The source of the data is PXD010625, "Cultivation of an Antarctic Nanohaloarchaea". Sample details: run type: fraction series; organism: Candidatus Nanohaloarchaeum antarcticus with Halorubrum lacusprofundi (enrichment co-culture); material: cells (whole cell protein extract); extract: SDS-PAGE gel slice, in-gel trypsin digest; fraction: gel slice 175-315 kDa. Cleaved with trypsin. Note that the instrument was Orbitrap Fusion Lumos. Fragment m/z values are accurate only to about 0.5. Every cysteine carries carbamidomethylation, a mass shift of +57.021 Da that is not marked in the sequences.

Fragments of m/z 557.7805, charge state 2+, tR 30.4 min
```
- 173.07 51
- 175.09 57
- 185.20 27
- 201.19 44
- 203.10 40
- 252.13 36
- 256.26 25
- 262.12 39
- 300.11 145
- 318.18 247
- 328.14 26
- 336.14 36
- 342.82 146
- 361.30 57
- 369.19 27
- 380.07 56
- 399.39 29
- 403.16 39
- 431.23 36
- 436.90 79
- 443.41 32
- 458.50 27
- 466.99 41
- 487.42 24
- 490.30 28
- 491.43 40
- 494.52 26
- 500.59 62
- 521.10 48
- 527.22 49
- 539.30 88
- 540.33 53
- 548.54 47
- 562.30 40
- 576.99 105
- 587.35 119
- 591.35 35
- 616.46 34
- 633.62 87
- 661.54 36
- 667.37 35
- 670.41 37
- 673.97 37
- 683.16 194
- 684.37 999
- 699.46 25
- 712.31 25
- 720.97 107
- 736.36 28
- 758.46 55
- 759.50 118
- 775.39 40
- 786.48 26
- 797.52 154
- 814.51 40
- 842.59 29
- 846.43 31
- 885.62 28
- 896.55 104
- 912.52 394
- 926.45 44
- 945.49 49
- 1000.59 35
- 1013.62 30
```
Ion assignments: y2 at 361.30; y3 at 490.30; y4 at 587.35; y5 at 684.37; y5^2 at 342.82; y6 at 797.52; y7 at 912.52; y8 at 1013.62; b2 at 203.10; b3 at 318.18; b4 at 431.23; y5-NH3 at 667.37; b2-H2O at 185.20; b3-H2O at 300.11; b7-H2O at 736.36
Candidate sequences:
- TTDLPPEWR (very high)
Mass error: +0.9 ppm
Matched intensity: 50%
Cleavages seen: 7 of 8